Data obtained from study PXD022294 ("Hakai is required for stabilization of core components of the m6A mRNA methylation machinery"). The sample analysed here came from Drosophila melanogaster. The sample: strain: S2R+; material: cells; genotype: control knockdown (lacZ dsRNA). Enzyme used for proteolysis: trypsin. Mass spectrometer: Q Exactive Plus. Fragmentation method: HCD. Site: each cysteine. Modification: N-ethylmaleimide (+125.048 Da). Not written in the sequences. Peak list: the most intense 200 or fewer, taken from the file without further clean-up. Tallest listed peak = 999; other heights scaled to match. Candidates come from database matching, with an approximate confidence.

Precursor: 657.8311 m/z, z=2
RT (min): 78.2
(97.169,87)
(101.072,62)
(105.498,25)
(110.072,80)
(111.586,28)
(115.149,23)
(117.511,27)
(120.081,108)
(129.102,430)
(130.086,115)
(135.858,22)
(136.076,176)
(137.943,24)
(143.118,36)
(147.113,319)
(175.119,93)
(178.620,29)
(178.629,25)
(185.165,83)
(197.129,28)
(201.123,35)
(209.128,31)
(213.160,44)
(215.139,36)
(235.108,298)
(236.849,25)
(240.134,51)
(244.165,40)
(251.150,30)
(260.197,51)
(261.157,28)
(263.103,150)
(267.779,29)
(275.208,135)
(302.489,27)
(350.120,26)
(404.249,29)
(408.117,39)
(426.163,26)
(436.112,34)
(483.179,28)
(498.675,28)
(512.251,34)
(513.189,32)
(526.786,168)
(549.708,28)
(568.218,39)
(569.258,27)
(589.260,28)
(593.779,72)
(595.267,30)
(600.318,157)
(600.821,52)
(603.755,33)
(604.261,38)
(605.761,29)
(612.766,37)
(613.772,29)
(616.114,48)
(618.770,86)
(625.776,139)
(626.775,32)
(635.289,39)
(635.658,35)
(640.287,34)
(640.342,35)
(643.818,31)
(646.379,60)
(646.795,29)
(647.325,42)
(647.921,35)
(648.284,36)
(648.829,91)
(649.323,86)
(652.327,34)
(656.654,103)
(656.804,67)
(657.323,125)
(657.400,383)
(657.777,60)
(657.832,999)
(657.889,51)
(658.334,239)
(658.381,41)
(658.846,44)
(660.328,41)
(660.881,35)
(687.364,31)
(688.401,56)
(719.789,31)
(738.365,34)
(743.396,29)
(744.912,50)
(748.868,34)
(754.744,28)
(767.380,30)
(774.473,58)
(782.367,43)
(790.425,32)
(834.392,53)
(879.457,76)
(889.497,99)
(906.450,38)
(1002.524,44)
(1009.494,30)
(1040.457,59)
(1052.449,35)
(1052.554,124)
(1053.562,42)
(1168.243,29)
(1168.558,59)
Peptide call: DFYDKLEEKK
Conf.: 0.99
Modifications: none
Chemical formula: C60H91N13O20
Matched intensity: 50%
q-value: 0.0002
Peak identities: 120.08 = imm(F), 129.10 = y1-H2O, 130.09 = y1-NH3, 136.08 = imm(Y), 147.11 = y1, 235.11 = a2, 263.10 = b2, 275.21 = y2, 404.25 = y3, 426.16 = b3, 526.79 = y8++, 600.32 = y9++, 600.82 = y9++ iso1, 646.38 = y5, 648.83 = precursor-H2O++, 657.83 = precursor++, 658.33 = precursor++ iso1, 774.47 = y6, 782.37 = b6, 889.50 = y7, 1040.46 = b8, 1052.55 = y8, 1053.56 = y8 iso1, 1168.56 = b9